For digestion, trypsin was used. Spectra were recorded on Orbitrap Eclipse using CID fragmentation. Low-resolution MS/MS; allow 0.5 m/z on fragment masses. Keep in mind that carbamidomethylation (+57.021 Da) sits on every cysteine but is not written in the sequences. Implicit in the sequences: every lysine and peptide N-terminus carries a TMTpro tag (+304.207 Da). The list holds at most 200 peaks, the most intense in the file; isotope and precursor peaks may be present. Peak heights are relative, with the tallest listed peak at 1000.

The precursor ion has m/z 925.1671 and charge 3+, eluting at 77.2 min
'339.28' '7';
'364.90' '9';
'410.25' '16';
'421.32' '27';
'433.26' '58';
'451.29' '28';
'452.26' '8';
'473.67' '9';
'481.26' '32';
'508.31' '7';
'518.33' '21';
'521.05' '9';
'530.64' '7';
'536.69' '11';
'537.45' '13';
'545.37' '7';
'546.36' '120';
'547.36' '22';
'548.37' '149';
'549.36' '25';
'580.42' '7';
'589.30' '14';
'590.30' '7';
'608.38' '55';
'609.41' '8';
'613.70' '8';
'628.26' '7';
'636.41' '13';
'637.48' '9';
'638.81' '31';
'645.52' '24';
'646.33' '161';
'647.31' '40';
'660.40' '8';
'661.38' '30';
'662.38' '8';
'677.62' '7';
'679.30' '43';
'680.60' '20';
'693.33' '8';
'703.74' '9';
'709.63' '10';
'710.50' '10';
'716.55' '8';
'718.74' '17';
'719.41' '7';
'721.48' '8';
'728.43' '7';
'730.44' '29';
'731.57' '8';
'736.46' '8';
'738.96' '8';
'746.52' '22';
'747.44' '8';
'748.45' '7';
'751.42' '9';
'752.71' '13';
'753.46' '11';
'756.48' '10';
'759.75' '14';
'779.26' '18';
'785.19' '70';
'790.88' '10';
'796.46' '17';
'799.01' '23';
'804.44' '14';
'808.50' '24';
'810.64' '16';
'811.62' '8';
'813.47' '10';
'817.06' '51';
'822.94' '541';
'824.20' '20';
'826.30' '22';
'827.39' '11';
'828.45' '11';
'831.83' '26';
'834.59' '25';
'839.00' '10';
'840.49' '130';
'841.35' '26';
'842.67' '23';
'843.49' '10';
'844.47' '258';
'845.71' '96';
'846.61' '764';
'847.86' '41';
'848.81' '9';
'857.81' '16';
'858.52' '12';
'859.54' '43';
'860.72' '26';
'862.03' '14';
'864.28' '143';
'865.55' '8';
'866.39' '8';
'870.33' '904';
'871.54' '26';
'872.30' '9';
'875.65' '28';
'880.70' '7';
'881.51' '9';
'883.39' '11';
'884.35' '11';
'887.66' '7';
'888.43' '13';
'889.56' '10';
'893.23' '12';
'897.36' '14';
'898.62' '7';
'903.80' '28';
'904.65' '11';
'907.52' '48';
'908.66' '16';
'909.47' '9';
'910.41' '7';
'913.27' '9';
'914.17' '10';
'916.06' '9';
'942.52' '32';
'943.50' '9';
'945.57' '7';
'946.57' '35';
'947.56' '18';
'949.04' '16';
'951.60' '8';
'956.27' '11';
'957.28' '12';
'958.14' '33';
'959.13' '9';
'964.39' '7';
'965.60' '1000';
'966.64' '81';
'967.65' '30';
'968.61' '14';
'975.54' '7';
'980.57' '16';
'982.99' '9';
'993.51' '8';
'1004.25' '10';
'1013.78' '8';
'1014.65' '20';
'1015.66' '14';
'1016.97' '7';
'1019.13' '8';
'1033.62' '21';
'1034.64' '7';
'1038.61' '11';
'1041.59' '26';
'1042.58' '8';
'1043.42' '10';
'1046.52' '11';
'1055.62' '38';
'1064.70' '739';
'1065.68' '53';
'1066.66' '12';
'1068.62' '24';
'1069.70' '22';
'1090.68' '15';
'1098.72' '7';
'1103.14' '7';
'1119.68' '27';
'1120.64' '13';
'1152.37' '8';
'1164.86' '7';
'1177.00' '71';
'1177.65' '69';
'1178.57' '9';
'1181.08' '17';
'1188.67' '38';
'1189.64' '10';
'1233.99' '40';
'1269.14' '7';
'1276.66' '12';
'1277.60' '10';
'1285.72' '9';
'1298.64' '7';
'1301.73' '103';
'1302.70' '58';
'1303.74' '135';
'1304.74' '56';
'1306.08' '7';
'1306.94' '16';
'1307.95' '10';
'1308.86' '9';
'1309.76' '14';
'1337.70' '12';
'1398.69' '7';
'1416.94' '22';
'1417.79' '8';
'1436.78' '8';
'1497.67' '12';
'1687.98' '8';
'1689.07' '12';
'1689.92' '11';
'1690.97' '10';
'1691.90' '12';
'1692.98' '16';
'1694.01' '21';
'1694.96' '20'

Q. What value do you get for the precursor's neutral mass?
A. (m/z − 1.00728) × 3 = 2772.479 Da.

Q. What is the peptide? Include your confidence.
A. {"GAIVTISSGSCCKPTPQLAAF": "secure, 99%"}

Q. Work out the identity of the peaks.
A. 421.32 [y4], 433.26 [b2], 518.33 [a3], 546.36 [b3], 547.36 [b3 isotope], 645.52 [b4], 646.33 [y6], 647.31 [y6 isotope], 730.44 [y7-NH3], 731.57 [y7-NH3 isotope], 746.52 [b5], 747.44 [b5 isotope], 799.01 [y11++], 844.47 [y8], 859.54 [b6], 860.72 [b6 isotope], 946.57 [b7], 947.56 [b7 isotope], 958.14 [y15++], 965.60 [b13++], 1033.62 [b8], 1034.64 [b8 isotope], 1064.70 [b15++], 1177.65 [b10], 1178.57 [b10 isotope]

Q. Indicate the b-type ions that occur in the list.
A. b2, b3, b4, b5, b6, b7, b8, b10, b13 and b15.

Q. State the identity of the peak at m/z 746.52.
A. m/z 746.52 is b5: the first 5 residues (GAIVT), charge 1+.